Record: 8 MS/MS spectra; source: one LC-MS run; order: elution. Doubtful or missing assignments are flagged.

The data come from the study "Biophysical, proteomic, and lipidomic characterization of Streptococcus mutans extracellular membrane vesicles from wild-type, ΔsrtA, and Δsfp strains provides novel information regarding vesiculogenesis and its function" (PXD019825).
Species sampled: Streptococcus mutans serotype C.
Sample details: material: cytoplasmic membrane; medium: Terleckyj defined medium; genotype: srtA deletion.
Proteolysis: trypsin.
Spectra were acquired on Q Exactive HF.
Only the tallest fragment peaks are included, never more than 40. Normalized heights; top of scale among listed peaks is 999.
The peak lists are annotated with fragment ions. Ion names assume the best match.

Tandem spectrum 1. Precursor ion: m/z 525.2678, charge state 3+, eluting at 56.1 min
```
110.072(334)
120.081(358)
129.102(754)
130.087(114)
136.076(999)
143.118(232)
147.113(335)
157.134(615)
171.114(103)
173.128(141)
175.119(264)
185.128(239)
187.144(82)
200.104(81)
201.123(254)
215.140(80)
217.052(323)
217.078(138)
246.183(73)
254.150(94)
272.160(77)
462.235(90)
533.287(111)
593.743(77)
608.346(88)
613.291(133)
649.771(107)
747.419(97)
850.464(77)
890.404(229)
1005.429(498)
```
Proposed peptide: not identified

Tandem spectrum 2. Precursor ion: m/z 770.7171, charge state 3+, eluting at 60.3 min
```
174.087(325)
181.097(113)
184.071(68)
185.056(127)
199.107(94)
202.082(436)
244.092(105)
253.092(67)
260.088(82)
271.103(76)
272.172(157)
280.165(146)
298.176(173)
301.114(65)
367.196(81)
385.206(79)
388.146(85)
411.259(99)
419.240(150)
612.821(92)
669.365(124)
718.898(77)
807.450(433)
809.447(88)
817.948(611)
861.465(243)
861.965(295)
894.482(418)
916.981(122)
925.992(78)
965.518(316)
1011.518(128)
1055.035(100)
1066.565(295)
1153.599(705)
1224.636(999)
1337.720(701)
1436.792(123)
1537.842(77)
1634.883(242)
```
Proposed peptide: no reliable match

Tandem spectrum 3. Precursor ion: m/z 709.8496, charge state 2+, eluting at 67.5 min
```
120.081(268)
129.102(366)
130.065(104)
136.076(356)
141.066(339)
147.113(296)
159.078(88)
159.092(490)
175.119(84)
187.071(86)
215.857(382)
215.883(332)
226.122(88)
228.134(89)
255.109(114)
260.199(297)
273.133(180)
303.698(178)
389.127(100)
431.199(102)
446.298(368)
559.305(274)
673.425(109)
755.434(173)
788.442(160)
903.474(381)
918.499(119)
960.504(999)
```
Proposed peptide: no reliable match

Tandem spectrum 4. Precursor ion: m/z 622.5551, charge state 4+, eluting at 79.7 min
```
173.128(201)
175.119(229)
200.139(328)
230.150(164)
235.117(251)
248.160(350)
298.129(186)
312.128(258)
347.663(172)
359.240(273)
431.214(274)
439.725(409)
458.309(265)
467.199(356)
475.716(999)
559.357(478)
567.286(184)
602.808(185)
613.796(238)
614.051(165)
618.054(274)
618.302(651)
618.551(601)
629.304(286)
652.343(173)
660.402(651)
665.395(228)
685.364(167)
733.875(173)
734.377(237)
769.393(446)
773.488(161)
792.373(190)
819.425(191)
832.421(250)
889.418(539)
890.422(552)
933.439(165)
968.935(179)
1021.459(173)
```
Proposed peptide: unknown
Several fragments fit a peptide of similar m/z: SKPHVNIGTIGHVDHGKTTLTAAITTVLAR (5+, m/z 622.55): 175.119 is y1; 359.240 is y3; 458.309 is y4; 559.357 is y5; 660.402 is y6; 773.488 is y7

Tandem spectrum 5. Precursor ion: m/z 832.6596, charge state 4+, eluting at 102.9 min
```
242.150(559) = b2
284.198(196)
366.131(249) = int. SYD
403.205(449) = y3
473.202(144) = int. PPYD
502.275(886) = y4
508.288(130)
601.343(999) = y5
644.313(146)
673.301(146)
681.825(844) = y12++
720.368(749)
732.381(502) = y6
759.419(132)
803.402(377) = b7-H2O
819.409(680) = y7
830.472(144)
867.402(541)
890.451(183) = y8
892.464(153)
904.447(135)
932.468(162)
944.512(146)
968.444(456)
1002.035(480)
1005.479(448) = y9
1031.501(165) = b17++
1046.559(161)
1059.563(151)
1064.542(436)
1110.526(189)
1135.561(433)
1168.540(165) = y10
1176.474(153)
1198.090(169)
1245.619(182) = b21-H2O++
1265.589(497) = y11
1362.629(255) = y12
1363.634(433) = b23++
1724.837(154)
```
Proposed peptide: IQSYDLTILEDNKHFFPPYDASMVVNNR as its M+1 isotope (high, 90%)
Theoretical neutral mass: 3325.6078 Da

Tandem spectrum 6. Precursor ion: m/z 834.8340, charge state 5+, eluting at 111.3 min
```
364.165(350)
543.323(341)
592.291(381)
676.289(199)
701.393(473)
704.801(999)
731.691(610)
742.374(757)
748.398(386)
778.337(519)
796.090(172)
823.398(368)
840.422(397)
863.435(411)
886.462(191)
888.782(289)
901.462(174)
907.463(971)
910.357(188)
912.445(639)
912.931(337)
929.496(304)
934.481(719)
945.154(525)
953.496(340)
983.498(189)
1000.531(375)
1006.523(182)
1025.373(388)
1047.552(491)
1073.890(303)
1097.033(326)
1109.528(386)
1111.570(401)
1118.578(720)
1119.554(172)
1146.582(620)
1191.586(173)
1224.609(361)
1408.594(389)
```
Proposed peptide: not identified

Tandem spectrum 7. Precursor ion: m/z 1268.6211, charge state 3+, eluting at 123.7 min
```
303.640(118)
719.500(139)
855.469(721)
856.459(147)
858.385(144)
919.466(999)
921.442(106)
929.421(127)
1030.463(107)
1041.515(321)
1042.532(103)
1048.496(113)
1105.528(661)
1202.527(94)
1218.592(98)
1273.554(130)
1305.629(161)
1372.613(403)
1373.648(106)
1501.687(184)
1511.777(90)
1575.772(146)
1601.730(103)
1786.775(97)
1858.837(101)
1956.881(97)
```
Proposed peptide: no confident match

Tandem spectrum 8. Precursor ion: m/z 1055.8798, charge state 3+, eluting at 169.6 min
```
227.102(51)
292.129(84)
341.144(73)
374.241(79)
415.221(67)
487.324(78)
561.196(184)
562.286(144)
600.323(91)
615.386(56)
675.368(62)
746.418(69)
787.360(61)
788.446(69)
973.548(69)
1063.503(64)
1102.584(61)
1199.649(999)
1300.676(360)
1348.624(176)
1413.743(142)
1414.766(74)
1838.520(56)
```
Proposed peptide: no reliable match